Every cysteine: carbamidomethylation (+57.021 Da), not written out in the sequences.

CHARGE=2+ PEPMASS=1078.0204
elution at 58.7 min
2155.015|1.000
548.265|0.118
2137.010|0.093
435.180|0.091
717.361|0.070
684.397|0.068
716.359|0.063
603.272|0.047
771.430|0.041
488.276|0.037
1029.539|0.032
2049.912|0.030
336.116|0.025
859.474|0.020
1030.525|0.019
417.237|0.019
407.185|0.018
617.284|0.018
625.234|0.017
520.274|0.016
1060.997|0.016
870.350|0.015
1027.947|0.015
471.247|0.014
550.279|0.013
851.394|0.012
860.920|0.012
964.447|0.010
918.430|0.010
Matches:
* GYDVISVDNYGNSSPVALER: 90%
Modifications: none
Formula: C93H143N25O34
Calculated mass: 2154.0229 Da
Precursor error: +1.5 ppm
Cleavages seen: 7 of 19
Measured neutral mass: 2154.026 Da
Residues the ladder does not order: G1-D3, S6-S13, P15-V16, L18-R20
Peak labels:
ion	m/z
precursor	2155.015
b5	548.265
b4	435.180
y6	684.397
b7-H2O	716.359
y7	771.430
y4	488.276
b3	336.116
y3	417.237
b6-H2O	617.284
a5	520.274
y4-NH3	471.247
y16²⁺	860.920

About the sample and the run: The proteins had been digested by trypsin.